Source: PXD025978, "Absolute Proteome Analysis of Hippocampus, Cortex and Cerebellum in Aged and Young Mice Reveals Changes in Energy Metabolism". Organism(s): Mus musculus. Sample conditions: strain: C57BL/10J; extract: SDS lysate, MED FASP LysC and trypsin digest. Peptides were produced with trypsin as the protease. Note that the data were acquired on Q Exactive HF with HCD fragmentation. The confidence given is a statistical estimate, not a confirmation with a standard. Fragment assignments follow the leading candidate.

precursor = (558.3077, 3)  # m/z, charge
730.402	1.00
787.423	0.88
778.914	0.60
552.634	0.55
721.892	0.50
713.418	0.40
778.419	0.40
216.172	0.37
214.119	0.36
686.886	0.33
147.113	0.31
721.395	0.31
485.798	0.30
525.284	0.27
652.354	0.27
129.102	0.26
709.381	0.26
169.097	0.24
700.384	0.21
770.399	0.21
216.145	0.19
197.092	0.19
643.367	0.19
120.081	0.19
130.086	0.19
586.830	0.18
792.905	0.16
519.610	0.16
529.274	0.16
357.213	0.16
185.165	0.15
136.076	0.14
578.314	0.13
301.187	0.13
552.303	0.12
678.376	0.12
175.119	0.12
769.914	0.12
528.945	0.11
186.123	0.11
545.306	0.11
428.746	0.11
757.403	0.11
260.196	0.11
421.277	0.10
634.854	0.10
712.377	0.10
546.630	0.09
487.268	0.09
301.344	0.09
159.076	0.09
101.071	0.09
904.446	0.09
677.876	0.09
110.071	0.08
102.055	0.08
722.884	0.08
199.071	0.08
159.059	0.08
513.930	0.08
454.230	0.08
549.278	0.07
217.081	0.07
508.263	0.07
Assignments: 175.119 y1+, 421.277 y6++, 485.798 y7++, 586.830 y9++, 643.367 y10++, 686.886 y11++, 730.402 y12++, 487.268 y12+++, 787.423 y13++, 525.284 y13+++, 214.119 b2+, 578.314 y9-NH3++, 634.854 y10-NH3++, 677.876 y11-H2O++, 678.376 y11-NH3++, 721.395 y12-H2O++, 721.892 y12-NH3++, 778.419 y13-H2O++, 778.914 y13-NH3++, 197.092 b2-NH3+, 186.123 a2+, 552.303 precursor-H2O+++, 552.634 precursor-NH3+++, 101.071 imm(Q), 102.055 imm(E)
Peptide: VNSSLSDELRRLQR
Reliability: 99%
Molecular formula: C68H121N25O24; Mass error: -0.2 ppm; Explained intensity: 55%; Bonds covered: 8 of 13; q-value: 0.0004; Observed mass: 1671.901 Da; Order taken from the database: S6-D7, L9-Q13